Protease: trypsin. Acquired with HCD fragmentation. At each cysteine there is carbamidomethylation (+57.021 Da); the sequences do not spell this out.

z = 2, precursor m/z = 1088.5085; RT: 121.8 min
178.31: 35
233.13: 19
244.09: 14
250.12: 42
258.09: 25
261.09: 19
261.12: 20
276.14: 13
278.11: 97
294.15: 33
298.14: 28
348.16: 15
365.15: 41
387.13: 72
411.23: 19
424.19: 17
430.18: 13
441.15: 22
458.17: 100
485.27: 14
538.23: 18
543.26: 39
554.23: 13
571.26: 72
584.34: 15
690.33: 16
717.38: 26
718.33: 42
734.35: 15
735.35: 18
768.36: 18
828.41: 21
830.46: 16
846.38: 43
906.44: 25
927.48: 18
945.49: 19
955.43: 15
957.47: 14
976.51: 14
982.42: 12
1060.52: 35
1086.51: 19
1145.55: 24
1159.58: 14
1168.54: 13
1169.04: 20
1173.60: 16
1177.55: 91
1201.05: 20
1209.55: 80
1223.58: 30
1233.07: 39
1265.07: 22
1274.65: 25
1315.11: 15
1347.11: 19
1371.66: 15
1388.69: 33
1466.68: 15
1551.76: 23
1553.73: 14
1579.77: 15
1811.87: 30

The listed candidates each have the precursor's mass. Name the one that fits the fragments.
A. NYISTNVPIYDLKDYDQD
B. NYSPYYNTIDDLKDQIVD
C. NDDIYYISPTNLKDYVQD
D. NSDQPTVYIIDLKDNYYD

Answer: B, NYSPYYNTIDDLKDQIVD. A count of matched b and y ions gives 1 for A, 12 for B, 0 for C and 0 for D.

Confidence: almost certain
What each peak is: a2 at 250.12; b2-NH3 at 261.09; b2 at 278.11; internal-YSP at 348.16; b3 at 365.15; internal-PYY at 424.19; internal-LKDQ at 485.27; internal-PYYN at 538.23; y6 at 717.38; y7 at 830.46; y15++ at 906.44; y8-H2O at 927.48; y8 at 945.49; y9 at 1060.52; y10 at 1173.60; y11 at 1274.65; y12-NH3 at 1371.66; y12 at 1388.69; y13 at 1551.76; y15 at 1811.87